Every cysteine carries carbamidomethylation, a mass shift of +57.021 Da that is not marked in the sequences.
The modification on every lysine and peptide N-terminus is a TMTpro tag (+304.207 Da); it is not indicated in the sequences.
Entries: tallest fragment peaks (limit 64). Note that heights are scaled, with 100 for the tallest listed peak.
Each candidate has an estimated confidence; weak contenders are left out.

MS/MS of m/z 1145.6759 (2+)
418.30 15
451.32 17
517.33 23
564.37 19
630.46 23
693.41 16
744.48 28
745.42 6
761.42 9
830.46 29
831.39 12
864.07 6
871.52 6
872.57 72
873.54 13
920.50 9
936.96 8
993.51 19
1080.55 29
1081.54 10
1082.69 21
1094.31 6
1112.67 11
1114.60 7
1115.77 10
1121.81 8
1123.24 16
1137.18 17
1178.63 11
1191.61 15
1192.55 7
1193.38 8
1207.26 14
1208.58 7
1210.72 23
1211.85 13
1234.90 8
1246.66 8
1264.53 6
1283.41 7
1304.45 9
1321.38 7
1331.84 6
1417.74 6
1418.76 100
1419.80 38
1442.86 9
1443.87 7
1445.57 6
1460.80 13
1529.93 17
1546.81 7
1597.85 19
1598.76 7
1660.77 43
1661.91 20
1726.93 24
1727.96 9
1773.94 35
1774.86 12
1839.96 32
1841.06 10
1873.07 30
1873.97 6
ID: LVLNQPLQSYHELK
Est. probability: 99%
Modifications: only the fixed ones; Chemical formula: C93[13C]14H174N22[15N]4O28; Monoisotopic mass: 2289.3342 Da; Backbone bonds with an ion: 12 of 13; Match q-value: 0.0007; Order not shown by the fragments: P6-L7
Peak annotations:
y1 451.32
y2 564.37
y3 693.41
y4 830.46
y5 993.51
y6 1080.55
y7 1208.58
y9 1418.76
y10 1546.81
y11 1660.77
y12 1773.94
y13 1873.07
y13^2 936.96
b1 418.30
b2 517.33
b3 630.46
b4 744.48
b5 872.57
b7 1082.69
b8 1210.72
b10 1460.80
b11 1597.85
b12 1726.93
b12^2 864.07
b13 1839.96
b13^2 920.50
y7-17 1191.61
b10-18 1442.86
b4+i 745.42
y4+i 831.39
b5+i 873.54
y6+i 1081.54
y7-17+i 1192.55
b8+i 1211.85
y9+i 1419.80
b11+i 1598.76
y11+i 1661.91
b12+i 1727.96
y12+i 1774.86
b13+i 1841.06
y13+i 1873.97

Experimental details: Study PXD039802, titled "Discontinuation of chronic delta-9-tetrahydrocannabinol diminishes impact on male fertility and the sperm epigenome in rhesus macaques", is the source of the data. The sample was prepared from Macaca mulatta. Conditions of this sample: run type: fraction series; material: seminal fluid; mixed conditions: pre-THC, moderate THC, heavy THC and post-discontinuation samples plus pooled reference. The enzyme used for digestion was trypsin. The mass spectrometer was Orbitrap Fusion. Fragment masses are of low resolution, good to about 0.5 m/z.